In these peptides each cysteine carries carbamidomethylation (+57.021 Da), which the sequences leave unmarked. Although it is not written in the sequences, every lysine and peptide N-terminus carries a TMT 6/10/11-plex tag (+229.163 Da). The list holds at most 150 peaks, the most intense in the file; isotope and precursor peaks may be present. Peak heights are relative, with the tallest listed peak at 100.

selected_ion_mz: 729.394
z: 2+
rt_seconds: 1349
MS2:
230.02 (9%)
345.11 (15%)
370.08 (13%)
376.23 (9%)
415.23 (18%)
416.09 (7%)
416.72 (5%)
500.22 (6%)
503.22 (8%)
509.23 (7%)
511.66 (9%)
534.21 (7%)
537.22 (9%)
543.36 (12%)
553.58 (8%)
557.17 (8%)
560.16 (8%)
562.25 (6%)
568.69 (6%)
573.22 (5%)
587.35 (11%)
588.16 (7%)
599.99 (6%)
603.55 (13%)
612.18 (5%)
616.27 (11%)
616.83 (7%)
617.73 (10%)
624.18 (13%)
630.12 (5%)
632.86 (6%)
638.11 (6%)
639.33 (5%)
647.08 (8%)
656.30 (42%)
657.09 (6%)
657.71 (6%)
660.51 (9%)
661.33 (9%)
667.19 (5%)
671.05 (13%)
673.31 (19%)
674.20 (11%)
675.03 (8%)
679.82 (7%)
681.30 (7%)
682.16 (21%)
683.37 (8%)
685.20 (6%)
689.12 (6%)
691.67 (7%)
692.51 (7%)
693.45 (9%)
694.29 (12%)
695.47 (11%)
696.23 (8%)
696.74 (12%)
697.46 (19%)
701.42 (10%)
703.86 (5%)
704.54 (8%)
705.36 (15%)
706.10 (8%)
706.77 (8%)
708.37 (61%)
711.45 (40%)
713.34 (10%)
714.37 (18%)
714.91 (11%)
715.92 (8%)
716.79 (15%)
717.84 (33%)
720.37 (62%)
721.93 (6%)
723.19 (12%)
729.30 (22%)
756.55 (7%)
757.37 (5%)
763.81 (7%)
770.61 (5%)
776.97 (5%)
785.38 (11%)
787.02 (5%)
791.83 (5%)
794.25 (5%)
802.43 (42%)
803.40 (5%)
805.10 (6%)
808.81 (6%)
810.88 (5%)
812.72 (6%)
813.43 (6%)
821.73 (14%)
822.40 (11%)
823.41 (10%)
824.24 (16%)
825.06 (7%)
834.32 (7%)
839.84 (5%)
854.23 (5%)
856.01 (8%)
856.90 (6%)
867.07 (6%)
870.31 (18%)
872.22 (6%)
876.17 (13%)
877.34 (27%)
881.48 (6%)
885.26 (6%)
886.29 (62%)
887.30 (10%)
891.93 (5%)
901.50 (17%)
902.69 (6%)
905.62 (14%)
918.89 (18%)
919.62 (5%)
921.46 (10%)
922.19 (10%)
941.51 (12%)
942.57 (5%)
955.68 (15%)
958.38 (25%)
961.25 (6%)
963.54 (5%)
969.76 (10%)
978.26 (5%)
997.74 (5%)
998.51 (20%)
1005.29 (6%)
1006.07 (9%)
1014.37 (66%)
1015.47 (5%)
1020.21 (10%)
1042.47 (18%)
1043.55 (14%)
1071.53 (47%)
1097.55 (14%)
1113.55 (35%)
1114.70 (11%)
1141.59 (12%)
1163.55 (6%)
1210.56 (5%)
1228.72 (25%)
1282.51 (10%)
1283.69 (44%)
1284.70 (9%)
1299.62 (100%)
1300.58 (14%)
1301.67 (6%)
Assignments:
| m/z | ion |
|---|---|
| 500.22 | y4 |
| 656.30 | y6 |
| 785.38 | y7 |
| 1042.47 | y10 |
| 1113.55 | y11 |
| 345.11 | b1 |
| 503.22 | b3 |
| 560.16 | b4 |
| 673.31 | b5 |
| 802.43 | b6 |
| 901.50 | b7 |
| 958.38 | b8 |
| 1071.53 | b9 |
| 1283.69 | b11 |
| 370.08 | y3-NH3 |
| 881.48 | y8-NH3 |
| 720.37 | precursor-H2O^2 |
| 803.40 | b6 isotope |
| 902.69 | b7 isotope |
| 1043.55 | y10 isotope |
| 1114.70 | y11 isotope |
| 1284.70 | b11 isotope |
Peptide candidates: {"DASGLEVGLPDR": 0.99}
Mods: only the fixed ones; Chemical formula: C59[13C]4H105N16[15N]O22; Calculated monoisotopic mass: 1456.7725 Da; Intensity explained: 24%; Backbone bonds with an ion: 10 of 11; Protein: 2,3-bisphosphoglycerate-independent phosphoglycerate mutase (gpmI, Q8XDE9); Cleavage: one end was not made by the enzyme; Residues the ladder does not order: P10-D11

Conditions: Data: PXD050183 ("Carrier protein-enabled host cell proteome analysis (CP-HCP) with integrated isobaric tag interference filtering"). The sample analysed here came from Escherichia coli. The sample: strain: DH5-alpha; material: cell lysate digest; medium: LB broth. The proteins had been digested by trypsin. Acquisition: CID on Orbitrap Fusion. Fragment masses are of low resolution, good to about 0.5 m/z.